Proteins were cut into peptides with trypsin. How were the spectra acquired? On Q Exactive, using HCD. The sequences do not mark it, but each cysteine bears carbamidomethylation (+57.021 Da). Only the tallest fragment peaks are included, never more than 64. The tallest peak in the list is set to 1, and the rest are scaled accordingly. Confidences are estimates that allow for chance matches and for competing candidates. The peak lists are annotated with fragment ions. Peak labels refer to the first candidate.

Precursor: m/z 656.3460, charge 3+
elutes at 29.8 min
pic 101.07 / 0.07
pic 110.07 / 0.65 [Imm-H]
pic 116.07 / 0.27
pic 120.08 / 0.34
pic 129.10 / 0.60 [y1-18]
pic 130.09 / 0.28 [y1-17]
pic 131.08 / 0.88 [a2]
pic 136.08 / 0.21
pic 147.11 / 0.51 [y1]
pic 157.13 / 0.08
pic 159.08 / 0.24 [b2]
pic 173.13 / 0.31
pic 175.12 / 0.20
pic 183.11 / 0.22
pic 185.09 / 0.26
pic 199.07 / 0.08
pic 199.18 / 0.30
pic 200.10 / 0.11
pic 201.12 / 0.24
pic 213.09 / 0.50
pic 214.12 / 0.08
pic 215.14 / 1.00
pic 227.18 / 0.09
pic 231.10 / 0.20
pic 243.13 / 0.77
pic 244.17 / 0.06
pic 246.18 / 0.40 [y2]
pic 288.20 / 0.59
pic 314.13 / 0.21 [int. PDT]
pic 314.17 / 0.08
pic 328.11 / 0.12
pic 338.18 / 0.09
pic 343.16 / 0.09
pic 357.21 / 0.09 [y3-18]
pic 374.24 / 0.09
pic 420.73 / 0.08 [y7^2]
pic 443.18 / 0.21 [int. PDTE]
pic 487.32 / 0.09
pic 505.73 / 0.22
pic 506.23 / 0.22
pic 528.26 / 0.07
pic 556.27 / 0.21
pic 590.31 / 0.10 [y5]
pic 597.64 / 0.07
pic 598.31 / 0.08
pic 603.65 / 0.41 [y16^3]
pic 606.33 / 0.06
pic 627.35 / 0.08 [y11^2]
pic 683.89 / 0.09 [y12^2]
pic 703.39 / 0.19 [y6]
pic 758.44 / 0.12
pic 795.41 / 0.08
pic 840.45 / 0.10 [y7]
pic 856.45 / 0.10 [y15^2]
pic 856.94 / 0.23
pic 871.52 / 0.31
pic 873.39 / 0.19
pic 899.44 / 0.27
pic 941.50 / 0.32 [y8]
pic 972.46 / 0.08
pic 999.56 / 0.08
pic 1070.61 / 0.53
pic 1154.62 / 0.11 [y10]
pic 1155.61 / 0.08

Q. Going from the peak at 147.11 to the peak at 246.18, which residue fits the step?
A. Difference 99.07, in line with valine (V) (residue mass 99.07).

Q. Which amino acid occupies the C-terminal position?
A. Lysine, symbol K.

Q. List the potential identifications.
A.
  SAPDTELVNVTHLNTEVK: 90%